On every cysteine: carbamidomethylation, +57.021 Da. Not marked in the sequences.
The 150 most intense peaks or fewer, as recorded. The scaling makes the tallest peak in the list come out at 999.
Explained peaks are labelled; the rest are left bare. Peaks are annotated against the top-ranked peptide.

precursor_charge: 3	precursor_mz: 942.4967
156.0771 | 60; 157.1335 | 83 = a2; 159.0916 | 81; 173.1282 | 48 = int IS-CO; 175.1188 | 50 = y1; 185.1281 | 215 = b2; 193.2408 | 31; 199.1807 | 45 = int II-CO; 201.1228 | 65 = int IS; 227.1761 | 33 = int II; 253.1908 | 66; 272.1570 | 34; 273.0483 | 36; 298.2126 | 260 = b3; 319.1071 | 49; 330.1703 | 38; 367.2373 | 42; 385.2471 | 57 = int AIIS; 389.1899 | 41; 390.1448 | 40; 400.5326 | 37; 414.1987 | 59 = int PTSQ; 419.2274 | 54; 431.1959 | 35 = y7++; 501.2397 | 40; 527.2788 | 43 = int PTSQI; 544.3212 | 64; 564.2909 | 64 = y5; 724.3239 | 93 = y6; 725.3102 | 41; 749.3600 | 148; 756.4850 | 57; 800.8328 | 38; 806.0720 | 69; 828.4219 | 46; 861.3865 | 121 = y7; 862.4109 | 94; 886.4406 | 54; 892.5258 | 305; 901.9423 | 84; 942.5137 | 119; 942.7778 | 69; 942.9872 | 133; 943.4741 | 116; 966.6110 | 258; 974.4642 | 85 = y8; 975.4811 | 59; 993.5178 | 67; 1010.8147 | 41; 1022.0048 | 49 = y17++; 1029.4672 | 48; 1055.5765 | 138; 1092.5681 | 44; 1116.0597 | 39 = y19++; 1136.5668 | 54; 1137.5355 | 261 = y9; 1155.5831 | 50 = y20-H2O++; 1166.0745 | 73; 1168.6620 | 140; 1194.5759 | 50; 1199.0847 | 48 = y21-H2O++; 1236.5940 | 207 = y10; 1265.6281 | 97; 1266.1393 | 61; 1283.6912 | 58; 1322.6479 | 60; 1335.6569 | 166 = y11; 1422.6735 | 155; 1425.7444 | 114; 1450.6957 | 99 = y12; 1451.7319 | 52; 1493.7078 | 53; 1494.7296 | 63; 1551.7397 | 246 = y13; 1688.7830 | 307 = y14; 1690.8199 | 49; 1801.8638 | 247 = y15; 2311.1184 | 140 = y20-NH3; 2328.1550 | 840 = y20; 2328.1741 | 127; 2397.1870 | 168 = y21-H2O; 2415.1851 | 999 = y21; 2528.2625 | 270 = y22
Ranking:
#1 LAIISPTSQILHTDVVYLHCGQGFR 99%
Cleavages seen: 18 of 24
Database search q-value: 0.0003
Protein: S1 RNA-binding domain-containing protein 1 (Srbd1, Q497V5)
Residues: 547-571
Measured neutral mass: 2824.468 Da

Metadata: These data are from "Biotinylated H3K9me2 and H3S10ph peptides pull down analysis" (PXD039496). The sample originates from Mus musculus. The sample: strain: EGFP-SSC cell line; material: spermatogonial stem cell lysate; time: 48 h differentiation co-culture; extract: biotin-streptavidin peptide pull-down, on-bead digest. Enzyme used for proteolysis: trypsin. The experiment used Orbitrap Fusion Lumos as its mass spectrometer. Fragments with a clear isotope pattern were recalculated as singly charged ions.